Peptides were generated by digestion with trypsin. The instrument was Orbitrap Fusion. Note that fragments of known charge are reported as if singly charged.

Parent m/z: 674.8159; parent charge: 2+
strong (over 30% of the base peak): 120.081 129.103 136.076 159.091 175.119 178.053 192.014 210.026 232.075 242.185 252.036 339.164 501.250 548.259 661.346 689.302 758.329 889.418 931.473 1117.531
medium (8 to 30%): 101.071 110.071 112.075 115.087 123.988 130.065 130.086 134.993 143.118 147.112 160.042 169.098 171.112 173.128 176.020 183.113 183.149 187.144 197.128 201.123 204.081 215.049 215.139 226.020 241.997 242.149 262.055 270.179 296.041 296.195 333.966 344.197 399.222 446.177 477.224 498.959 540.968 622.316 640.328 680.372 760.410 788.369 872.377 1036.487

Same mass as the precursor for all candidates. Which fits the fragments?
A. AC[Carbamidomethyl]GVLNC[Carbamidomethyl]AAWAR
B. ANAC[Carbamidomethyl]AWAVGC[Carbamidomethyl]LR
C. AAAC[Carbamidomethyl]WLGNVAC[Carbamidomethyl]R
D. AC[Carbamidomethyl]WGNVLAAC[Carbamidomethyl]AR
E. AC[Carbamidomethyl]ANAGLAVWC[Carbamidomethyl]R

D (AC[Carbamidomethyl]WGNVLAAC[Carbamidomethyl]AR). Ion matches (b and y): 3 for A, 1 for B, 1 for C, 7 for D and 2 for E.

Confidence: high
Fragment ions: 159.091 immonium W, 175.119 y1, 204.081 a2, 232.075 b2, 477.224 y4, 548.259 y5, 661.346 y6, 760.410 y7, 931.473 y9